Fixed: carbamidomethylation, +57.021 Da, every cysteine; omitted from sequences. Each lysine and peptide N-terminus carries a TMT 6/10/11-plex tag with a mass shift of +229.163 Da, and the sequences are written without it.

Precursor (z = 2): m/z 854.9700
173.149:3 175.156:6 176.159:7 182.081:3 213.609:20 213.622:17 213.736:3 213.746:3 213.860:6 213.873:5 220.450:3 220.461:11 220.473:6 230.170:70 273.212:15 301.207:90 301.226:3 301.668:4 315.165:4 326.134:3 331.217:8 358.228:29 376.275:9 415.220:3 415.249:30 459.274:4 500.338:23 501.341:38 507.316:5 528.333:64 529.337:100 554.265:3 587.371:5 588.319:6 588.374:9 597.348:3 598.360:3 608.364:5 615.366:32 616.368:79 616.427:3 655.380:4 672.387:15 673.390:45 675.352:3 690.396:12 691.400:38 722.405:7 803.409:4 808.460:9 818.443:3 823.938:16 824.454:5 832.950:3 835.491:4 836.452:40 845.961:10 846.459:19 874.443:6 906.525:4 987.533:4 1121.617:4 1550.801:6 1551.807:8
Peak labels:
mz,ion
376.275,y1 +K
507.316,y2 +M
608.364,y3 +T
722.405,y4 +N
835.491,y5 +L
906.525,y6 +A
1121.617,y8 +SQ
331.217,b1 +T
459.274,b2 +Q
588.319,b3 +E
675.352,b4 +S
803.409,b5 +Q
874.443,b6 +A
987.533,b7 +L
845.961,precursor-H2O 2+
846.459,precursor-NH3 2+
230.170,tag ion
Candidates: {"TQESQALNTMK": 0.90}
Bonds covered: 10 of 10; Protein match: MBL fold metallo-hydrolase (DQK91_08175, A0A6P1ZHB3); Residues: 332-342; Precursor neutral mass: 1707.925 Da; Residues the ladder does not order: none

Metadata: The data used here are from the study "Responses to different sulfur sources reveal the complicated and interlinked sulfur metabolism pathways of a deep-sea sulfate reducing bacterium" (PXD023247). Biological source: Oceanidesulfovibrio marinus. Experimental condition: run type: fraction series; strain: CS1; material: cells. Digestion enzyme: trypsin. These are HCD spectra acquired on Q Exactive Plus.